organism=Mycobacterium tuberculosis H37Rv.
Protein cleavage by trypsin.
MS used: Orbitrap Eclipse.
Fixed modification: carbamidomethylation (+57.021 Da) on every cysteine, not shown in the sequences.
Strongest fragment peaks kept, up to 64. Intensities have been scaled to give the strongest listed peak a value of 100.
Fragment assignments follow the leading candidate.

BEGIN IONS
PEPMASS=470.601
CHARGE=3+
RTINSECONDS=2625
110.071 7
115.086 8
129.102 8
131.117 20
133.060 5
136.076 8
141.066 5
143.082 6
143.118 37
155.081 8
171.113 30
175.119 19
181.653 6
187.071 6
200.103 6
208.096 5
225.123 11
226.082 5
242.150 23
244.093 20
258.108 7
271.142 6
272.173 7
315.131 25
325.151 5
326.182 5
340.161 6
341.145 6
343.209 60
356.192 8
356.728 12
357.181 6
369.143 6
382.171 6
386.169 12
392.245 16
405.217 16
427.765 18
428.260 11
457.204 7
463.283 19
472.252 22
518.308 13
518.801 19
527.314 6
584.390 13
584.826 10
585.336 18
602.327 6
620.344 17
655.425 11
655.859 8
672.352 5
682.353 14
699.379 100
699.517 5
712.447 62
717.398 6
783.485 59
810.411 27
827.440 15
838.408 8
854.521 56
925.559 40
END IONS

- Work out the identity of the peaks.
  115.086 AA-CO internal | 143.082 AA internal | 143.118 a2 | 171.113 b2 | 175.119 y1 | 187.071 AD internal | 200.103 QA internal | 242.150 b3 | 244.093 DQ internal | 258.108 AAD internal | 271.142 QAA internal | 315.131 ADQ internal | 326.182 y3-NH3 | 343.209 y3 | 356.728 y7^2 | 357.181 b4 | 386.169 AADQ internal | 392.245 y8^2 | 427.765 y9^2 | 463.283 y10^2 | 518.801 y11-NH3^2 | 527.314 y11^2 | 584.390 y5 | 584.826 y12^2 | 620.344 y13^2 | 655.425 y6 | 655.859 y14^2 | 712.447 y7 | 783.485 y8 | 854.521 y9 | 925.559 y10

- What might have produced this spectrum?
  VAADQAAAGALKPAR (confidence 0.99)
Another precursor seems to contribute: LQNLEARP (2+, m/z 470.76): 272.173 y2 | 356.192 b3 | 472.252 y4 | 585.336 y5 | 699.379 y6 | 827.440 y7